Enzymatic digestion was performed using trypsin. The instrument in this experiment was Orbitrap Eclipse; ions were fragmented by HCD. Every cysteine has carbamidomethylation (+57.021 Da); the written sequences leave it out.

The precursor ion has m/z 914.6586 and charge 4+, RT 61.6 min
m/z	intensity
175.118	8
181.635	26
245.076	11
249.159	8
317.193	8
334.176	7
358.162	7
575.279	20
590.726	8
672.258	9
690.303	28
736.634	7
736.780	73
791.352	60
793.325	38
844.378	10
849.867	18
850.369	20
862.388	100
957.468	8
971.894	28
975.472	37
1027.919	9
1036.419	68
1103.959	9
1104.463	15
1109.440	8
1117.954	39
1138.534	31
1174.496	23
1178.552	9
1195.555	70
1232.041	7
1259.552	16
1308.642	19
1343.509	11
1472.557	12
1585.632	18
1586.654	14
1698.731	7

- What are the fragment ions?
  y1+ +R 175.118, y3+ +AA 317.193, y5+ +EE 575.279, y6+ +D 690.303, y7+ +T 791.352, y8+ +A 862.388, y9+ +L 975.472, y10+ +Y 1138.534, y11+ +G 1195.555, y12+ +I 1308.642, b11++ 590.726, b12+ +Y 1343.509, b12++ 672.258, b13+ +E 1472.557, b13++ 736.780, b14+ +I 1585.632, b14++ 793.325, b15+ +L 1698.731, b15++ 849.867, b17++ +ED 971.894, b18++ +E 1036.419, b19++ +Y 1117.954, b20++ +L 1174.496, b22++ +IG 1259.552, y8-H2O+ 844.378, y9-H2O+ 957.468, ED internal 245.076, IGY internal 334.176, LED internal 358.162, b15++ isotope 850.369

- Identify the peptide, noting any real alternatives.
  DSDVHEHSDSAYEILEDEYLIGYLATDEEAAR
Conf.: 0.99

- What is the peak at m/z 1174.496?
  You are looking at b20++ at m/z 1174.496, which corresponds to the first 20 residues (DSDVHEHSDSAYEILEDEYL), charge 2+.

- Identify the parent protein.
  Ceramide very long chain fatty acid hydroxylase SCS7 (SCS7, Q03529), residues 66 to 97.

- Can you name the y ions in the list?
  y1, y3, y5, y6, y7, y8, y9, y10, y11 and y12.

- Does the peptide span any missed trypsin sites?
  Zero.